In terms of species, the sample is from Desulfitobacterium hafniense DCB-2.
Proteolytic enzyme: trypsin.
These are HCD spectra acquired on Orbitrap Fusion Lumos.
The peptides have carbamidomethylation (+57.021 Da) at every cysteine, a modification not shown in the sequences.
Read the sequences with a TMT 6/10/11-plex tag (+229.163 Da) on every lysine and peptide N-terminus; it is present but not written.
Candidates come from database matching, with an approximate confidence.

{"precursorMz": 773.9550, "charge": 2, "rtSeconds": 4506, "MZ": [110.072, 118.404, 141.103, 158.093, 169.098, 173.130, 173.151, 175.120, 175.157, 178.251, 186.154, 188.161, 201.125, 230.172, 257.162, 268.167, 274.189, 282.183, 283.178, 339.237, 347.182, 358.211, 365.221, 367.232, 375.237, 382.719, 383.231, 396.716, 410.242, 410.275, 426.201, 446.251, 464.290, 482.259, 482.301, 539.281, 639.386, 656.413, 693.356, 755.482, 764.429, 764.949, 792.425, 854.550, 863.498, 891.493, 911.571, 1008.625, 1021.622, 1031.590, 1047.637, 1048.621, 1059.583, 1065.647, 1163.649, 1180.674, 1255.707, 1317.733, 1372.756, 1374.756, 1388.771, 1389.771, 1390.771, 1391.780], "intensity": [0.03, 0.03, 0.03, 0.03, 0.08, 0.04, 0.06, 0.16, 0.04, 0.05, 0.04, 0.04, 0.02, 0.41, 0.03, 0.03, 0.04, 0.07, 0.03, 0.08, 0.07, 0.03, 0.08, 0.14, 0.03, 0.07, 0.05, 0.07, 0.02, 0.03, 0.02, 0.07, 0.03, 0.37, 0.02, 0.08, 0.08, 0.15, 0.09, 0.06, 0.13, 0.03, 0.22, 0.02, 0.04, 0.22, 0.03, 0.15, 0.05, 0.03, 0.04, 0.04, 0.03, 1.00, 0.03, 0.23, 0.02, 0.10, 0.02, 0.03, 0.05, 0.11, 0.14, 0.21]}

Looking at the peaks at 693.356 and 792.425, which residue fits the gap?
The gap is 99.069, which matches valine (V), residue mass 99.068.

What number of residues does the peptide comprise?
13 residues.

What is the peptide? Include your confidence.
HDGPGVVPALTVR
Estimated probability: 99%

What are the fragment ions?
1065.65: y11
230.17: tag ion
482.26: b2
1180.67: y12
891.49: b7
792.43: b6
175.12: y1
1008.63: y10
656.41: y6
367.23: b1
764.43: a6
693.36: b5
339.24: a1
639.39: y6-NH3
169.10: internal PA
539.28: b3
396.72: b6^2+
282.18: internal PAL
446.25: b7^2+
755.48: y7
383.23: internal PALT
863.50: a7
1047.64: y11-H2O
1048.62: y11-NH3
274.19: y2
173.13: internal TV-CO
1059.58: b9
158.09: y1-NH3
257.16: y2-NH3
141.10: internal PA-CO
375.24: y3
764.95: prec-H2O^2+
110.07: imm(H)
911.57: y9
358.21: y3-NH3
1163.65: y12-NH3
268.17: internal VPA
1031.59: a9
201.13: internal TV
482.30: internal PALTV
854.55: y8
1255.71: b11-H2O

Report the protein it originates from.
Molybdopterin oxidoreductase (Dhaf_3471, B8FQ28), residues 328 to 340.

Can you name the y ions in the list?
y1, y2, y3, y6, y7, y8, y9, y10, y11 and y12.

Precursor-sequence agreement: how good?
Calc. m/z 773.9488, error +8.0 ppm.